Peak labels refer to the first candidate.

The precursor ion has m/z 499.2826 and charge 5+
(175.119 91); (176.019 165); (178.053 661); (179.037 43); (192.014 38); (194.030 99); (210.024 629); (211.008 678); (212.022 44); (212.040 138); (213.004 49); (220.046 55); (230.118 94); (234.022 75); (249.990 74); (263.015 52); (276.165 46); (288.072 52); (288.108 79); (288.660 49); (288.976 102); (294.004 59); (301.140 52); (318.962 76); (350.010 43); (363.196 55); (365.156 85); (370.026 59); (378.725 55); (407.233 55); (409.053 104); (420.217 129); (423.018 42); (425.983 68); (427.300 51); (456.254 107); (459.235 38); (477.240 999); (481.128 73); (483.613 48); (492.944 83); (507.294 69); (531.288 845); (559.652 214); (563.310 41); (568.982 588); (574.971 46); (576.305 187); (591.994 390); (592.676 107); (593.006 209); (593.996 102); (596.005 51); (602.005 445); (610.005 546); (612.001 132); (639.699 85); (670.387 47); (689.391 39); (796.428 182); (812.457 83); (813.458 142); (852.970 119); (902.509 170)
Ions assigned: y1 +R at 175.119, y2 +T at 276.165, y3 +S at 363.196, y4 +G at 420.217, y5 +G at 477.240, y6 +V at 576.305, y6(2+) at 288.660, y7 +L at 689.391, b4 at 456.254, b12(2+) at 670.387, b13(3+) +H at 492.944, b14(2+) +D at 796.428, b14(3+) at 531.288, b15(2+) +I at 852.970, b15(3+) at 568.982, b16(2+) +V at 902.509, b16(3+) at 602.005, b17(3+) +L at 639.699, y5-H2O(2+) at 230.118
Putative peptide: ALRDAKLDKSQIHDIVLVGGSTR
Estimated confidence: 99%
Modifications: none
Chemical formula: C107H186N34O34
Calculated mass: 2491.3871 Da
Bonds covered: 12 of 22
Precursor neutral mass: 2491.377 Da
Order not fixed by the main ion series: A1-D4, A5-I12

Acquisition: The study's record names Homo sapiens and Mus musculus. Proteins were digested with trypsin. The spectra were recorded on Q Exactive.